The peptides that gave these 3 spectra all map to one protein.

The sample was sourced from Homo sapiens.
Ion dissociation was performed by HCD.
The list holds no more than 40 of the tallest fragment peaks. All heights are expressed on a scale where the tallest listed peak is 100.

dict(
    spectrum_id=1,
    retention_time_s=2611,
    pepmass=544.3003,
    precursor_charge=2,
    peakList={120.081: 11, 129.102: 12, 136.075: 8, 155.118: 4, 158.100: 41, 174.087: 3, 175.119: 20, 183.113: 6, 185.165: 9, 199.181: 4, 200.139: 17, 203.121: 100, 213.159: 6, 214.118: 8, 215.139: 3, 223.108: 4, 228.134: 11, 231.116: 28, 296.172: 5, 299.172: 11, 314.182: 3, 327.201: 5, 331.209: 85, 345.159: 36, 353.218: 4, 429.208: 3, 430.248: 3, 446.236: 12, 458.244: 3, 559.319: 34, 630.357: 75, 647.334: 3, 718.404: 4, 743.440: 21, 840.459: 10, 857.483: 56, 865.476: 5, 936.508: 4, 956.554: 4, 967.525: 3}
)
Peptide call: MVNLALDGVR
Reliability: high
Next best: none
Peak labels:
203.121  a2
331.209  y3
630.357  y6
857.483  y8
345.159  b3
559.319  y5
231.116  b2
743.440  y7
175.119  y1
200.139  NL-28 internal
446.236  y4
228.134  NL internal
299.172  NLA internal
840.459  y8-17
214.118  VN internal
327.201  VNL internal
956.554  y9
429.208  y4-17
430.248  a4
314.182  y3-17
458.244  b4

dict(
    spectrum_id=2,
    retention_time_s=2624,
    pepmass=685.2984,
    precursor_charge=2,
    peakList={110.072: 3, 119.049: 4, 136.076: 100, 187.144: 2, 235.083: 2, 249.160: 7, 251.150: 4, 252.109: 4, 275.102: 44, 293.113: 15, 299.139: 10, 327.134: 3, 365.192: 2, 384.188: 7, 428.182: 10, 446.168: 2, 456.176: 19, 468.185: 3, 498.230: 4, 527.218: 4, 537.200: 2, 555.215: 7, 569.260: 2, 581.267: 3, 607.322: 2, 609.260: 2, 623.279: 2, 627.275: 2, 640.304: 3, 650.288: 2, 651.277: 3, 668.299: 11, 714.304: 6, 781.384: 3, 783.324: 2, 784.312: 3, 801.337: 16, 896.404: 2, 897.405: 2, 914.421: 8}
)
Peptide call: [Acetyl]-SYYLSSENHLD
Reliability: high
Next best: none
Peak labels:
136.076  immonium Y
275.102  b2-18
456.176  b3
801.337  y7
293.113  b2
299.139  YY-28 internal
428.182  a3
914.421  y8
384.188  y3
714.304  y6
251.150  HL internal
252.109  NH internal
498.230  y4
784.312  y7-17
110.072  immonium H
468.185  SENH internal
327.134  YY internal
783.324  y7-18
365.192  NHL internal
569.260  b4
609.260  y5-18
896.404  y8-18
627.275  y5

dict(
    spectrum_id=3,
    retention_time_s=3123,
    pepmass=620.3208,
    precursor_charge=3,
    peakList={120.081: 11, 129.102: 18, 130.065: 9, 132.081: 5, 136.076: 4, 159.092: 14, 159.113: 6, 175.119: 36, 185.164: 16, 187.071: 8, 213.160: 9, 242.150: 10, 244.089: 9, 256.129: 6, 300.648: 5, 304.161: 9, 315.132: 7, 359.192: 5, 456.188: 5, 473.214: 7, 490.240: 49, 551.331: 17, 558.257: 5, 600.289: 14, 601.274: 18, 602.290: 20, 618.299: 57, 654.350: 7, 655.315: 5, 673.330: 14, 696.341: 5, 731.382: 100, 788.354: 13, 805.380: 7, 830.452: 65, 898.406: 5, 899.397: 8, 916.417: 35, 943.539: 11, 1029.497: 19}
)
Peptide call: KTEGWADQIVLQWER
Reliability: high
Next best: none
Peak labels:
731.382  y5
830.452  y6
618.299  y4
490.240  y3
175.119  y1
916.417  b8
602.290  b5
1029.497  b9
601.274  y4-17
185.164  IV-28 internal
159.092  immonium W
600.289  y4-18
673.330  b6
788.354  b7
943.539  y7
242.150  QI internal
213.160  IV internal
304.161  y2
187.071  EG internal
473.214  y3-17
315.132  ADQ internal
359.192  b3
300.648  y4-18(2+)
655.315  b6-18
898.406  b8-18

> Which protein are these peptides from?
Leucine-rich repeat-containing protein 42 (LRRC42, Q9Y546).

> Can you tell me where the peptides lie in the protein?
SYYLSSENHLD (2-12), MVNLALDGVR (26-35), KTEGWADQIVLQWER (302-316).

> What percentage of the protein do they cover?
Coverage: 36 of 428 residues, 8%.